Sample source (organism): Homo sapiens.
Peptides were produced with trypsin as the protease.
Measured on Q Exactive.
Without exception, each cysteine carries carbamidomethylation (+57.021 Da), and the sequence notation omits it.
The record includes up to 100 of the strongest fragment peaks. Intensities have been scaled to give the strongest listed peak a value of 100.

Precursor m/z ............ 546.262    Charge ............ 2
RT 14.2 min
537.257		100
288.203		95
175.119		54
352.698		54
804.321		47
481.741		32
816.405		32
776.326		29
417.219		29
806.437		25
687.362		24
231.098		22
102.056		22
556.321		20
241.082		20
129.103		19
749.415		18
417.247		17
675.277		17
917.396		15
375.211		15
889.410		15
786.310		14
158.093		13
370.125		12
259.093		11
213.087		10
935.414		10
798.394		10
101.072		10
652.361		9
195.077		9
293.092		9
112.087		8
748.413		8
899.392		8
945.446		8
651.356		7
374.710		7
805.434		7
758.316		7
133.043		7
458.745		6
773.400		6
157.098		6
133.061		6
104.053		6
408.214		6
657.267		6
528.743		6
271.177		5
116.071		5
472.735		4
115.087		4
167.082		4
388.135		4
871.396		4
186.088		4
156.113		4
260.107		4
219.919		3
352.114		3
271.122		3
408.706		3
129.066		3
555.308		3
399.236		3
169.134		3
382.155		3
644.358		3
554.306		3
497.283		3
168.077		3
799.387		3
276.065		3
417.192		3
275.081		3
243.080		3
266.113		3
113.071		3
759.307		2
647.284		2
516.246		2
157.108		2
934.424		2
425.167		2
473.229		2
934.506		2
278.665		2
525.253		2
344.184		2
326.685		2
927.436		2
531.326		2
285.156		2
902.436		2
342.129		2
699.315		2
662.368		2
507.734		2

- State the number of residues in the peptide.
  Its length is 8 residues.

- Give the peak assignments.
  y1 = 175.119 | y2 = 288.203 | y3 = 417.247 | y5²⁺ = 352.698 | y6²⁺ = 417.219 | y7²⁺ = 481.741 | b2 = 259.093 | b3 = 388.135 | b5 = 675.277 | b6 = 804.321 | b7 = 917.396 | y1-H2O = 157.108 | y1-NH3 = 158.093 | y2-NH3 = 271.177 | y3-H2O = 399.236 | y4-NH3 = 556.321 | y4-NH3²⁺ = 278.665 | y5-NH3 = 687.362 | y5-NH3²⁺ = 344.184 | y6-NH3 = 816.405 | y6-H2O²⁺ = 408.214 | y6-NH3²⁺ = 408.706 | y7-NH3 = 945.446 | y7-H2O²⁺ = 472.735 | y7-NH3²⁺ = 473.229 | b2-H2O = 241.082 | b3-H2O = 370.125 | b5-H2O = 657.267 | b6-H2O = 786.310 | b7-H2O = 899.392 | a1 = 102.056 | a2 = 231.098 | a5 = 647.284 | a6 = 776.326 | a7 = 889.410 | precursor-H2O²⁺ = 537.257 | internal-EMR = 417.192 | M immonium = 104.053 | R-NH3 immonium = 112.087

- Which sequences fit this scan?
  EEEMRELR
How sure: 0.99

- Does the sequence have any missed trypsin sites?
  Missed cleavages: 1; C-terminal to R5.

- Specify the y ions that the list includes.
  y1, y2, y3, y5, y6 and y7.

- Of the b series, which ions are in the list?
  b2, b3, b5, b6 and b7.

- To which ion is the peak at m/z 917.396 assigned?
  At m/z 917.396: b7, corresponding to the first 7 residues (EEEMREL), charge 1+.